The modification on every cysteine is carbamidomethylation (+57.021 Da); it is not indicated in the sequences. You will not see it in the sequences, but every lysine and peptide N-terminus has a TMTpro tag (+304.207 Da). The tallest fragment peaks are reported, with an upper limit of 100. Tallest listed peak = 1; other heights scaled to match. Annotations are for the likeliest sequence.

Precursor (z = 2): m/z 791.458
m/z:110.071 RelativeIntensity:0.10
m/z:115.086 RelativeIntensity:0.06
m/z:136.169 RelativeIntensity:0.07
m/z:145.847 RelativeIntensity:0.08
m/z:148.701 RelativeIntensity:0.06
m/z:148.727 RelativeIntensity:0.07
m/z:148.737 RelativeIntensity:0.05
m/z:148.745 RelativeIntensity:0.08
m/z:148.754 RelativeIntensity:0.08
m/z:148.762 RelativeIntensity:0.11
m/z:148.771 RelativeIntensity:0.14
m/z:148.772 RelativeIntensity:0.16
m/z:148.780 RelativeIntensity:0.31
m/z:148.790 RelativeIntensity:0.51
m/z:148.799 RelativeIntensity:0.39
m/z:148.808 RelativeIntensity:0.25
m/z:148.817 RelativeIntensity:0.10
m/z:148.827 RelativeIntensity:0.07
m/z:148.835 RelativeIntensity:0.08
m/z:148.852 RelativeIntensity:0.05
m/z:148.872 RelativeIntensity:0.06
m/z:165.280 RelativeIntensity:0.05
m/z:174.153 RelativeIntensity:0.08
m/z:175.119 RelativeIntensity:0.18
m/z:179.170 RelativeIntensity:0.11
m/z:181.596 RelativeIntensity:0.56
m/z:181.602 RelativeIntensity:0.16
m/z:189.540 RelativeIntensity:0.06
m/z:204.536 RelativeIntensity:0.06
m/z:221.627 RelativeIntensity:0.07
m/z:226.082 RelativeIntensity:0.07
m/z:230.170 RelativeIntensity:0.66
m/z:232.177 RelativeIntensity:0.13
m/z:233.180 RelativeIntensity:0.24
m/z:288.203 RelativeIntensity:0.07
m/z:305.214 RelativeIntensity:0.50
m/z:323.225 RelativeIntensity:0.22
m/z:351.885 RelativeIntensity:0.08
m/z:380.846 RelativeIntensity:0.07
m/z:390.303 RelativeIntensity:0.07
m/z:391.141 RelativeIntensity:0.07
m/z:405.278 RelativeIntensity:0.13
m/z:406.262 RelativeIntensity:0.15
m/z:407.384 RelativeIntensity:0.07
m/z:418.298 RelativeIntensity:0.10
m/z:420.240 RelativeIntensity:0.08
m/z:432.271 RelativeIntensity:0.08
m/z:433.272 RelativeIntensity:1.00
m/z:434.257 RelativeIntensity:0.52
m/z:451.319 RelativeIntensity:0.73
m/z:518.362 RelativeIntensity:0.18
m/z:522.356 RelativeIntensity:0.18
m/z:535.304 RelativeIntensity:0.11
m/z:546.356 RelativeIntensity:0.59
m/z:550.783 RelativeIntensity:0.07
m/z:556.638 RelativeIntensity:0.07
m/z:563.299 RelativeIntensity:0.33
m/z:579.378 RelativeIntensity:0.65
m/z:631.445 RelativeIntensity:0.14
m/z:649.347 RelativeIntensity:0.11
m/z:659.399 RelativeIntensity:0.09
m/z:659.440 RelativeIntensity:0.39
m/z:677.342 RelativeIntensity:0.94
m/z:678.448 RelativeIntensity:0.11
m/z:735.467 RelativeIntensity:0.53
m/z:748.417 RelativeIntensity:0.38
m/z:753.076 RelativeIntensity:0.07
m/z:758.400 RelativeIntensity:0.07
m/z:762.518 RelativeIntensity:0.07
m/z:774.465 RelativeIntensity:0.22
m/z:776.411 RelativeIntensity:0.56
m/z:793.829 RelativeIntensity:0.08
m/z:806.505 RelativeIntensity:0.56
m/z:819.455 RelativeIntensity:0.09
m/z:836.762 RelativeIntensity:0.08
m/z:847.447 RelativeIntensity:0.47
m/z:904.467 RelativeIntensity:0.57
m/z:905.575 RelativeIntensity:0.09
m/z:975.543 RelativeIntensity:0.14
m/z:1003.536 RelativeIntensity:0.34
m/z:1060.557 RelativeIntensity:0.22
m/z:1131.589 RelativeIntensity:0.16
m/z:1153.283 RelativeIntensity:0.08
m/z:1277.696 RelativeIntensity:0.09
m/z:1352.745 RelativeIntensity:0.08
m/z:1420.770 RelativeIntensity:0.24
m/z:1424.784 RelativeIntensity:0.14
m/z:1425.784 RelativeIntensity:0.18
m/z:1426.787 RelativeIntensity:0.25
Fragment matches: 305.214 is intact tag | 406.262 is a1 | 434.257 is b1 | 451.319 is y1 | 522.356 is y2 | 535.304 is a2 | 563.299 is b2 | 579.378 is y3 | 649.347 is a3 | 677.342 is b3 | 678.448 is y4 | 735.467 is y5 | 748.417 is a4 | 758.400 is b4-H2O | 776.411 is b4 | 806.505 is y6 | 819.455 is a5 | 847.447 is b5 | 904.467 is b6 | 905.575 is y7 | 975.543 is a7 | 1003.536 is b7 | 1060.557 is b8 | 1131.589 is b9
Top hit: EENVAGVGAK
Reliability: confident, 99%
Modified residues: only the fixed ones
Calculated mass: 1580.9019 Da
Explained intensity: 45%
Bonds covered: 9 of 9
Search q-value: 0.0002
Protein: Collagen alpha-1(XVIII) chain (Col18a1, P39061)
Location: 128-137
Species: Mus musculus
Neutral mass: 1580.901 Da
Order taken from the database: none

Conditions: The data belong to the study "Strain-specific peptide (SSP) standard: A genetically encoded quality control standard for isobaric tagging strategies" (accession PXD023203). Species: Mus musculus. The digest was prepared with trypsin. Mass spectrometer Orbitrap Eclipse, fragmentation HCD.